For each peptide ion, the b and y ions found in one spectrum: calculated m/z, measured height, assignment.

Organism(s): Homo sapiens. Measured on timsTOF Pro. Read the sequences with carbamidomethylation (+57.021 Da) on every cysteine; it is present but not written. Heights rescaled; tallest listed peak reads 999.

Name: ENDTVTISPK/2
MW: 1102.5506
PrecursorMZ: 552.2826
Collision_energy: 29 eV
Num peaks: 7
244.166 581 y_2
359.120 754 b_3
460.167 999 b_4
545.329 690 y_5
644.398 536 y_6
745.445 654 y_7
860.472 736 y_8

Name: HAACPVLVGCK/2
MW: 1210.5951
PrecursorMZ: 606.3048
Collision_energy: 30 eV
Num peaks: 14
280.140 882 b_3
307.143 999 y_2
364.165 432 y_3
440.171 740 b_4
463.233 611 y_4
576.317 481 y_5
636.292 752 b_6
749.376 253 b_7
772.439 555 y_7
848.445 801 b_8
905.466 438 b_9
932.469 469 y_8
1003.506 314 y_9
1074.543 290 y_10

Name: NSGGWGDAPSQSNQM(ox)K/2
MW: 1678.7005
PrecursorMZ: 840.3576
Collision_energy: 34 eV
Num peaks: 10
623.282 309 y_5
674.253 803 b_7
745.290 999 b_8
751.340 453 y_6
842.343 484 b_9
935.425 340 y_8
1057.433 639 b_11
1121.489 536 y_10
1144.465 741 b_12
1178.511 474 y_11

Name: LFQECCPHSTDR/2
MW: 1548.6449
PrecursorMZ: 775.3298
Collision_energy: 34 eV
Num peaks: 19
261.160 425 b_2
290.146 356 y_2
389.218 393 b_3
391.194 615 y_3
478.226 358 y_4
518.261 220 b_4
615.284 246 y_5
678.292 185 b_5
712.337 999 y_6
838.322 283 b_6
872.368 566 y_7
935.375 77 b_7
1032.399 260 y_8
1072.434 112 b_8
1159.466 159 b_9
1161.441 222 y_9
1260.514 20 b_10
1289.500 149 y_10
1375.541 75 b_11

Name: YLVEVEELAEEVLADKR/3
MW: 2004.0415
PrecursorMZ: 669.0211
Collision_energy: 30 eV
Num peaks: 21
277.155 411 b_2
303.214 624 y_2
376.223 61 b_3
480.261 96 y_8++
489.278 553 y_4
505.266 558 b_4
515.780 817 y_9++
572.322 360 y_10++
602.362 46 y_5
636.843 644 y_11++
701.365 568 y_12++
701.430 406 y_6
750.899 705 y_13++
815.420 882 y_14++
830.473 51 y_7
864.954 999 y_15++
921.496 289 y_16++
959.516 380 y_8
975.503 350 b_8
1030.553 228 y_9
1143.637 137 y_10

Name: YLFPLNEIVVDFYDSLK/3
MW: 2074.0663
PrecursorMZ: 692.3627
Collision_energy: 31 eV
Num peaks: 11
424.223 551 b_3
462.256 943 y_4
625.319 840 y_5
748.403 990 b_6
772.388 887 y_6
877.445 457 b_7
887.415 999 y_7
986.483 766 y_8
990.529 635 b_8
1085.551 924 y_9
1198.635 373 y_10

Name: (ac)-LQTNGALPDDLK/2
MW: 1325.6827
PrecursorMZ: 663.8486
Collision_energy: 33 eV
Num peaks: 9
260.197 999 y_2
284.160 999 b_2
490.251 781 y_4
499.251 458 b_4
556.273 841 b_5
771.425 458 y_7
952.473 526 b_9
1067.500 518 b_10
1180.584 158 b_11

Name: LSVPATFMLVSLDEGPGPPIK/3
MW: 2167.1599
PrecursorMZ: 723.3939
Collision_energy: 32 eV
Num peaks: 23
300.192 560 b_3
333.203 788 y_7++
454.302 390 y_4
468.282 715 b_5
511.324 650 y_5
555.295 706 y_11++
604.830 796 y_12++
608.377 910 y_6
665.398 820 y_7
716.398 650 b_7
726.892 731 y_14++
794.441 999 y_8
847.438 715 b_8
850.950 349 y_16++
909.468 300 y_9
934.995 666 y_18++
960.522 179 b_9
984.529 869 y_19++
1022.552 568 y_10
1059.591 617 b_10
1109.584 414 y_11
1208.652 382 y_12
1321.736 536 y_13

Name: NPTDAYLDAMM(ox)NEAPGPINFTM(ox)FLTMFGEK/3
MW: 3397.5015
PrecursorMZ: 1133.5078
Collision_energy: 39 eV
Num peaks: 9
333.177 708 y_3
480.245 766 y_4
499.215 875 b_5
611.286 858 y_5
662.278 383 b_6
712.333 575 y_6
741.344 725 y_12++
890.389 258 b_8
923.449 999 y_16++

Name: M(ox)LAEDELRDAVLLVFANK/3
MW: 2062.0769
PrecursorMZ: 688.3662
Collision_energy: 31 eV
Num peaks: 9
261.127 574 b_2
578.330 503 y_5
630.300 999 b_11++
743.385 637 b_13++
801.946 677 y_14++
804.498 692 y_7
866.453 858 b_15++
901.971 598 b_16++
903.566 724 y_8

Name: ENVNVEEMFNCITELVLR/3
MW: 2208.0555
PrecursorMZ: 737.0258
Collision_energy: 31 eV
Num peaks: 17
288.203 129 y_2
343.161 711 b_3
387.271 680 y_3
457.204 355 b_4
500.355 748 y_4
502.284 754 y_8++
556.273 711 b_5
629.398 662 y_5
685.315 270 b_6
730.446 913 y_6
814.358 527 b_7
843.530 417 y_7
876.937 999 y_14++
945.398 349 b_8
1003.560 466 y_8
1117.603 300 y_9
1206.510 355 b_10